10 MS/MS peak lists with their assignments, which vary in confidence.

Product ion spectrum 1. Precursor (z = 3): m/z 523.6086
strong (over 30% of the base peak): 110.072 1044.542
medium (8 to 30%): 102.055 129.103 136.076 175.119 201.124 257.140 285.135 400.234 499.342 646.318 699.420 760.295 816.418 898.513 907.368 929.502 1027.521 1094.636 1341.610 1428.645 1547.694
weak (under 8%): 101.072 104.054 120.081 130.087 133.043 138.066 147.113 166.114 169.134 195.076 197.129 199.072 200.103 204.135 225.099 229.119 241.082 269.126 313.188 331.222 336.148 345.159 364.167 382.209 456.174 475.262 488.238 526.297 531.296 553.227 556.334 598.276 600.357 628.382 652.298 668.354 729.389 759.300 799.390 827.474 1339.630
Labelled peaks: 175.119 -> y1 +R; 499.342 -> y4 +PVK; 628.382 -> y5 +E; 699.420 -> y6 +A; 827.474 -> y7 +Q; 898.513 -> y8 +A; 1094.636 -> y10 +PV; 668.354 -> y12-NH3^2; 199.072 -> b2-NH3; 456.174 -> b4-H2O; 553.227 -> b5-H2O; 652.298 -> b6-H2O; 101.072 -> a1; 102.055 -> immonium E
Match: QSEEPVAQAEPVKR via the M+1 peak (prob. 0.99)

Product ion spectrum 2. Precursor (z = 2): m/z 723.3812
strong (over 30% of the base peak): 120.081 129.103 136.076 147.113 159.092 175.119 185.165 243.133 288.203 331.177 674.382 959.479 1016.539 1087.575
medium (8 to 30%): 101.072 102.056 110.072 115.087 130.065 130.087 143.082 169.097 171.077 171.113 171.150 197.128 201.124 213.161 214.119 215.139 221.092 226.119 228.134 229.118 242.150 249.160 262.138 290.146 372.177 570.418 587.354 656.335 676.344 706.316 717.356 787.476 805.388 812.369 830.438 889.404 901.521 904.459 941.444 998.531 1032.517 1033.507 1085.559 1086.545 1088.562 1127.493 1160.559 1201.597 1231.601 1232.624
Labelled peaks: 175.119 -> y1 +R; 288.203 -> y2 +L; 587.354 -> y5 +GEL; 674.382 -> y6 +S; 1016.539 -> y9 +N[Deamidated]NL; 1087.575 -> y10 +A; 171.113 -> b2 +LG; 998.531 -> y9-H2O; 102.056 -> immonium E
Match: LGSTAN[Deamidated]NLSGELLR (prob. 0.95)

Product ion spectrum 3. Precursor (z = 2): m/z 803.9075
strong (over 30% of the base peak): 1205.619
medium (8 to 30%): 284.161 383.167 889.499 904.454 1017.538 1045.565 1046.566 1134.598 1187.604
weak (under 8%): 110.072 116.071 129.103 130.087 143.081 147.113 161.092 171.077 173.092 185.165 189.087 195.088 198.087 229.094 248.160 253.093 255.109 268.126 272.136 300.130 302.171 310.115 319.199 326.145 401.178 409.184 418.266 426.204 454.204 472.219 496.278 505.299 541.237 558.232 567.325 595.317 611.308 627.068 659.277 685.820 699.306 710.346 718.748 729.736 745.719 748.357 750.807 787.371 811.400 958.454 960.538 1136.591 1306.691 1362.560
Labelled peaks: 147.113 -> y1 +K; 319.199 -> y3 +TA; 418.266 -> y4 +V; 505.299 -> y5 +S; 889.499 -> y9; 960.538 -> y10 +A; 1134.598 -> y12 +SS; 1306.691 -> y14 +TA; 229.094 -> b4; 300.130 -> b5 +A; 401.178 -> b6 +T; 472.219 -> b7 +A; 129.103 -> y1-H2O; 130.087 -> y1-NH3; 302.171 -> y3-NH3; 383.167 -> b6-H2O; 454.204 -> b7-H2O; 541.237 -> b8-H2O; 699.306 -> b10-H2O; 272.136 -> a5; 161.092 -> int. ST-CO; 171.077 -> int. ST-H2O; 173.092 -> int. AT; 189.087 -> int. ST
Match: GGGGATASSAPSTVSVTAK via the M+1 peak (prob. 0.99)

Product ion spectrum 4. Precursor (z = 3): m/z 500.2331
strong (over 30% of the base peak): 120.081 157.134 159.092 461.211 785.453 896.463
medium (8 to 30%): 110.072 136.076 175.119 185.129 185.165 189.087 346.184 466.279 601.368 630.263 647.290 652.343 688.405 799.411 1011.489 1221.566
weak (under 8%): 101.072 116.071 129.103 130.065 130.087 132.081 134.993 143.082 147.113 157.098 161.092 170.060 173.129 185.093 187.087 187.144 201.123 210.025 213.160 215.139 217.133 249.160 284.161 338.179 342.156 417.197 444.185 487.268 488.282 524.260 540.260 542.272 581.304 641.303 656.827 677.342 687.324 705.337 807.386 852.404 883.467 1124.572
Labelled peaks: 175.119 -> y1 +R; 346.184 -> y3 +GN; 461.211 -> y4 +N[Deamidated]; 647.290 -> y5 +W; 342.156 -> b3 +FGH; 542.272 -> b5 +VT; 705.337 -> b6 +Y; 852.404 -> b7 +F; 444.185 -> y4-NH3; 630.263 -> y5-NH3; 187.087 -> b2-H2O; 524.260 -> b5-H2O; 687.324 -> b6-H2O; 677.342 -> a6; 110.072 -> immonium H; 120.081 -> immonium F; 136.076 -> immonium Y; 159.092 -> immonium W
Match: FGHVTYFWN[Deamidated]GNR (prob. 0.98)

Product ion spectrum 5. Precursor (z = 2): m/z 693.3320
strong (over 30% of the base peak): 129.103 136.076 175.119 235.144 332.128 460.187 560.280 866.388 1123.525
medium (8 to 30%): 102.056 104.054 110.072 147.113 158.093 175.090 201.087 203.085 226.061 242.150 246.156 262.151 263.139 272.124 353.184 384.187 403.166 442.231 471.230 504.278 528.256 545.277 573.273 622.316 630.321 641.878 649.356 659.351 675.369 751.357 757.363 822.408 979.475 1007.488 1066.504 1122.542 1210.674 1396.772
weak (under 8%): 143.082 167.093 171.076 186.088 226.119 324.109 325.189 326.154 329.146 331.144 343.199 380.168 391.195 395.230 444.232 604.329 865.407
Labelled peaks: 175.119 -> y1 +R; 622.316 -> y6; 751.357 -> y7 +Q[Deamidated]; 866.388 -> y8 +D; 979.475 -> y9 +I; 1066.504 -> y10 +S; 1123.525 -> y11 +G; 263.139 -> b2 +YV; 158.093 -> y1-NH3; 235.144 -> a2; 136.076 -> immonium Y
Match: YVGSIDQ[Deamidated]GTTSTR (prob. 0.99)

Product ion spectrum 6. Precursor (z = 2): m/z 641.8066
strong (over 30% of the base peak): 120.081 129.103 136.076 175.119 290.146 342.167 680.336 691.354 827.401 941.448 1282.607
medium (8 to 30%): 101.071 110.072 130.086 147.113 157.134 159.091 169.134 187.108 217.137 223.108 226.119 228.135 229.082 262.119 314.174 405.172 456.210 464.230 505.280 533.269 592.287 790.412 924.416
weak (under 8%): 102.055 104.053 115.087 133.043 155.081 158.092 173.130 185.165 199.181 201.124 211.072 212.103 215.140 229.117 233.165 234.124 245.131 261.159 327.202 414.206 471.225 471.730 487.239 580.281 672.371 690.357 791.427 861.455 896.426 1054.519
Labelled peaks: 175.119 -> y1 +R; 290.146 -> y2 +D; 405.172 -> y3 +D; 533.269 -> y4 +K; 680.336 -> y5 +F; 827.401 -> y6 +F; 414.206 -> y6^2; 941.448 -> y7 +N; 471.225 -> y7^2; 229.082 -> b2 +[Formyl]-EA; 342.167 -> b3 +I; 456.210 -> b4 +N; 158.092 -> y1-NH3; 924.416 -> y7-NH3; 211.072 -> b2-H2O; 314.174 -> a3; 1282.607 -> parent; 228.135 -> int. IN; 234.124 -> int. NF-CO; 262.119 -> int. NF; 102.055 -> immonium E; 120.081 -> immonium F
Match: [Formyl]-EAINFFKDDR (prob. 0.85)

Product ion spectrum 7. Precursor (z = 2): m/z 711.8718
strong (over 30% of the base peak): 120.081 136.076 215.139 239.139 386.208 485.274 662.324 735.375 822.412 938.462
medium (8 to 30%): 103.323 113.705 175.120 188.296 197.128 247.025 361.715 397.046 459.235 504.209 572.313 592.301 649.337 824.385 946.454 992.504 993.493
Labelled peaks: 175.120 -> y1 +R; 662.324 -> y7; 938.462 -> y9 +YI; 239.139 -> b2 +[Formyl]-IP; 386.208 -> b3 +F; 485.274 -> b4 +V; 120.081 -> immonium F; 136.076 -> immonium Y
Match: [Formyl]-IPFVYISANSGAR (prob. 0.40)

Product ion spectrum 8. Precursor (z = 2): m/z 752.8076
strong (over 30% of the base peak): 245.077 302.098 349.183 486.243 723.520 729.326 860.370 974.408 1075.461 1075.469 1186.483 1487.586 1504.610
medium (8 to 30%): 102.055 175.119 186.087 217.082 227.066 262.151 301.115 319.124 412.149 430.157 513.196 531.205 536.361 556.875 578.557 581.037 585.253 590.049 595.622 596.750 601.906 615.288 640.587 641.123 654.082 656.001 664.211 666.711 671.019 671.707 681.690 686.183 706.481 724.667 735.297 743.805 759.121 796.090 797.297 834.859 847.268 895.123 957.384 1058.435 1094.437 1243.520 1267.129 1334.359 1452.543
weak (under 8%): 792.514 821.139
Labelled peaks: 175.119 -> y1 +R; 262.151 -> y2 +S; 349.183 -> y3 +S; 486.243 -> y4 +H; 615.288 -> y5 +E; 729.326 -> y6 +N; 860.370 -> y7 +M; 974.408 -> y8 +N; 1075.461 -> y9 +T; 245.077 -> b2 +[Formyl]-SE; 302.098 -> b3 +G; 430.157 -> b4 +Q; 531.205 -> b5 +T; 957.384 -> y8-NH3; 1058.435 -> y9-NH3; 1186.483 -> y10-NH3; 1243.520 -> y11-NH3; 227.066 -> b2-H2O; 412.149 -> b4-H2O; 513.196 -> b5-H2O; 217.082 -> a2; 743.805 -> parent-H2O^2; 1504.610 -> parent; 186.087 -> int. GQ; 102.055 -> immonium E
Match: [Formyl]-SEGQTNMNEHSSR (prob. 0.80) / S[Formyl]EGQTNMNEHSSR (prob. 0.10)
Same sequence; the site is what is uncertain.

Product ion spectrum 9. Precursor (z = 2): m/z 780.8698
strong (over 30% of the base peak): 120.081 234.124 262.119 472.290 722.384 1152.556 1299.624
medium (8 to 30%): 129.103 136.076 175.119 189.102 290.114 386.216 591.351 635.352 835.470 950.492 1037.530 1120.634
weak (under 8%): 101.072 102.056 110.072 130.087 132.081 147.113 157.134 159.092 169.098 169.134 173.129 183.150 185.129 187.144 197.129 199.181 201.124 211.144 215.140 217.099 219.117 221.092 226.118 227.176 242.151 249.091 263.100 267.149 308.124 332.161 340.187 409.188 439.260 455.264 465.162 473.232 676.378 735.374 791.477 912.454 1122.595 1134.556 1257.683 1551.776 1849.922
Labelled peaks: 175.119 -> y1 +R; 472.290 -> y4 +PTV; 635.352 -> y5 +Y; 722.384 -> y6 +S; 835.470 -> y7 +L; 950.492 -> y8 +D; 1037.530 -> y9 +S; 1152.556 -> y10 +D; 1299.624 -> y11 +F; 262.119 -> b2 +[Carbamidomethyl]-GF; 409.188 -> b3 +F; 455.264 -> y4-NH3; 234.124 -> a2; 173.129 -> int. LS-CO; 201.124 -> int. LS; 465.162 -> int. FDSD; 120.081 -> immonium F; 136.076 -> immonium Y
Match: [Carbamidomethyl]-GFFDSDLSYPTVR (prob. 0.60)

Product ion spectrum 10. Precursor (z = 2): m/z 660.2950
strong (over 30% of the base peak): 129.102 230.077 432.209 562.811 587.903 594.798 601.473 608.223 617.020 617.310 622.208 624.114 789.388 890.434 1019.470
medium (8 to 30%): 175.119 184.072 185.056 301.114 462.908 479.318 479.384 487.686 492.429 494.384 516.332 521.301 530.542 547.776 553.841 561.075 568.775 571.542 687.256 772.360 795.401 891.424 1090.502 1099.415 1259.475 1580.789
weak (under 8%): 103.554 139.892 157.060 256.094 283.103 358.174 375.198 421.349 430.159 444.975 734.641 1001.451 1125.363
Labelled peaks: 175.119 -> y1 +R; 375.198 -> y3 +AE; 789.388 -> y7; 890.434 -> y8 +T; 1019.470 -> y9 +E; 1090.502 -> y10 +A; 230.077 -> b2 +NN[Deamidated]; 301.114 -> b3 +A; 430.159 -> b4 +E; 358.174 -> y3-NH3; 772.360 -> y7-NH3; 1001.451 -> y9-H2O; 283.103 -> b3-H2O
Match: NN[Deamidated]AETQANTAER (prob. 0.70) / N[Deamidated]NAETQANTAER (prob. 0.30)
Same sequence; the site is what is uncertain.

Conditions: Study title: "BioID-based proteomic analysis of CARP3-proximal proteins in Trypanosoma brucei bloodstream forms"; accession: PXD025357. organism=Trypanosoma brucei. Proteins were digested with trypsin. Measurements were performed with Q Exactive as the instrument. Charge deconvolution was applied to those fragments whose charge was readable.